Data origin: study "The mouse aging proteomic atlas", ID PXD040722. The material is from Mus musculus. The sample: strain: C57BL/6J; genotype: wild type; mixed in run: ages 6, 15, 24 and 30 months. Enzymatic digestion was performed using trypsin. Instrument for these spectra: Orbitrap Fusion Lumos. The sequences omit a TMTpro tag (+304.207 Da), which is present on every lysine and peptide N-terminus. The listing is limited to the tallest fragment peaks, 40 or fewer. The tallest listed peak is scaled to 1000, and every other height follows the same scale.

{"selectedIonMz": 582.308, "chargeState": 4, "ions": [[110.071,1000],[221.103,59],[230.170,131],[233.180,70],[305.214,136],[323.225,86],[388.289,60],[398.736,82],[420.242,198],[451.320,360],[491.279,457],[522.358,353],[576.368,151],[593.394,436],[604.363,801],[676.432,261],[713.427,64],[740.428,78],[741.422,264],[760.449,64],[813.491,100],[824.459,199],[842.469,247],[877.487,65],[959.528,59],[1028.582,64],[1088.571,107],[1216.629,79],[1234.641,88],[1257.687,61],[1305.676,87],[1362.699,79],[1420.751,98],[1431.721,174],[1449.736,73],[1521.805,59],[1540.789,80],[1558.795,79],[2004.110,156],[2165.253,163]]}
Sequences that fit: {"N[Deamidated]AIHTYTQAGSHM[Oxidation]AAK": "98%"}
Modified residues: deamidation on N1 and oxidation on M13; Calculated mass: 2325.2033 Da; Cleavages seen: 13 of 15; Protein match: Catalase (Cat, P24270)
Labelled peaks: imm. H at 110.071; intact tag at 305.214; b1 at 420.242; y1 at 451.320; b2 at 491.279; y2 at 522.358; a3 at 576.368; y3 at 593.394; b3 at 604.363; y4-CH4SO at 676.432; a4 at 713.427; y4 at 740.428; b4 at 741.422; y5-CH4SO at 813.491; b5-H2O at 824.459; b5 at 842.469; y5 at 877.487; y8-CH4SO at 1028.582; b7-H2O at 1088.571; b8-H2O at 1216.629; b8 at 1234.641; y10-CH4SO at 1257.687; b9 at 1305.676; b10 at 1362.699; y11-CH4SO at 1420.751; b11-H2O at 1431.721; b11 at 1449.736; y12-CH4SO at 1521.805